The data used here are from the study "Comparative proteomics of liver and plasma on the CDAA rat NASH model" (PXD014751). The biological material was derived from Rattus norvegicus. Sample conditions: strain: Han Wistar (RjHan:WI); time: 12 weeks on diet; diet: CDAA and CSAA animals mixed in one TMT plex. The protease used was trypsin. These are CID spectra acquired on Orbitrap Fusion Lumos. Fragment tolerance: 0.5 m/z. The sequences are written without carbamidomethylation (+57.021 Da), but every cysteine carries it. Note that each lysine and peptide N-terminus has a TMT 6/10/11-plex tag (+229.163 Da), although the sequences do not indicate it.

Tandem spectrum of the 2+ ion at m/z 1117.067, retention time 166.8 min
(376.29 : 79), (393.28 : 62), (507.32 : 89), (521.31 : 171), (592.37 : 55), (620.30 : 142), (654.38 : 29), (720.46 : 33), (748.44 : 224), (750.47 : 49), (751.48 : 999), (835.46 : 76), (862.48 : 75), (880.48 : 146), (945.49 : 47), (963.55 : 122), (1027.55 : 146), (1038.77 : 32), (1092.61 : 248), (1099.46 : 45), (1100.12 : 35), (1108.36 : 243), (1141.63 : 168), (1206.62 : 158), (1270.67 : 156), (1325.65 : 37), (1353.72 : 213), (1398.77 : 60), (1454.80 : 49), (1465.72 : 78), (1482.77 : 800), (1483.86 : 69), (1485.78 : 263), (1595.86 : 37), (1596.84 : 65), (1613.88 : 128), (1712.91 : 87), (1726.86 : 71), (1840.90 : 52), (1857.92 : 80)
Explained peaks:
376.29 y1
393.28 b1
507.32 y2
521.31 b2
592.37 a3
620.30 b3
654.38 y3
720.46 a4
748.44 b4
751.48 y4
835.46 b5
862.48 y5-H2O
880.48 y5
945.49 b6-H2O
963.55 b6
1027.55 y6
1092.61 b7
1108.36 precursor-H2O(2+)
1141.63 y7
1206.62 b8
1270.67 y8
1325.65 a9
1353.72 b9
1398.77 y9
1454.80 a10
1465.72 b10-NH3
1482.77 b10
1483.86 b10 isotope
1485.78 y10
1595.86 y11-H2O
1596.84 y11-NH3
1613.88 y11
1712.91 y12
1726.86 b12
1857.92 b13
Proposed peptide: YQVQSQENFEPFMK - firm, 99%
Modifications: only the fixed ones | Theoretical neutral mass: 2232.1291 Da | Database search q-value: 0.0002 | Protein: Fatty acid-binding protein, liver (Fabp1, P02692) | Neutral mass: 2232.119 Da | Stretches of unproven order: none